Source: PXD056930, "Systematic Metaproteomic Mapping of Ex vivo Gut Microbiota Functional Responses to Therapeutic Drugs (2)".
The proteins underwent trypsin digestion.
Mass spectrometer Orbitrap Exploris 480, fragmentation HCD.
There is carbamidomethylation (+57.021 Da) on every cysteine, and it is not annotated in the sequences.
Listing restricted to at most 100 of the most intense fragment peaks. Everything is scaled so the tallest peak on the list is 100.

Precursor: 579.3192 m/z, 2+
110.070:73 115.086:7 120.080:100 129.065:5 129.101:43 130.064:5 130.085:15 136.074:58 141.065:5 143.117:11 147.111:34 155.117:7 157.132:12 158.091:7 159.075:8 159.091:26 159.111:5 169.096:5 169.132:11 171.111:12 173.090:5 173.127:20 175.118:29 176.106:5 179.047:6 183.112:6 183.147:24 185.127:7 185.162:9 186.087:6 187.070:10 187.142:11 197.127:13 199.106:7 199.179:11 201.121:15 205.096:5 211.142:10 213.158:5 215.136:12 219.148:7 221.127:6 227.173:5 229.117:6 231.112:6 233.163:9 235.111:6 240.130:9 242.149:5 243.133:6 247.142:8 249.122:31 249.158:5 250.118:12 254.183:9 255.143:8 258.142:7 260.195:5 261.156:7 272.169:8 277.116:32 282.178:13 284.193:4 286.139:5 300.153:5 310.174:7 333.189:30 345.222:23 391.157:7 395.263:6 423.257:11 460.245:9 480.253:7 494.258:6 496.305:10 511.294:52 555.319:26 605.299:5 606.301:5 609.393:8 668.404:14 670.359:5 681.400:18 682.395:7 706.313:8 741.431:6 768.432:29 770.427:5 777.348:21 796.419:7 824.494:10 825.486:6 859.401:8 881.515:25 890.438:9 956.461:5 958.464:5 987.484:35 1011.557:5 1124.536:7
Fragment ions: 175.118 = y1 +R; 272.169 = y2 +P; 511.294 = y5 +PAA; 681.400 = y7 +GI; 768.432 = y8 +S; 881.515 = y9 +L; 277.116 = b2 +FE; 158.091 = y1-NH3; 255.143 = y2-NH3; 249.122 = a2; 240.130 = int. PAA; 258.142 = int. LSG; 282.178 = int. IPA; 120.080 = F immonium
Possible peptides: {"FELSGIPAAPR": 0.99}
Chemical formula: C53H84N14O15
Theoretical neutral mass: 1156.6241 Da
Mass error: -0.2 ppm
Share of listed intensity explained: 27%
Bond coverage: 6 of 10
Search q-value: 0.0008
Neutral mass: 1156.624 Da
Residues whose order the peaks leave open: F1-E2, G5-I6, P7-A9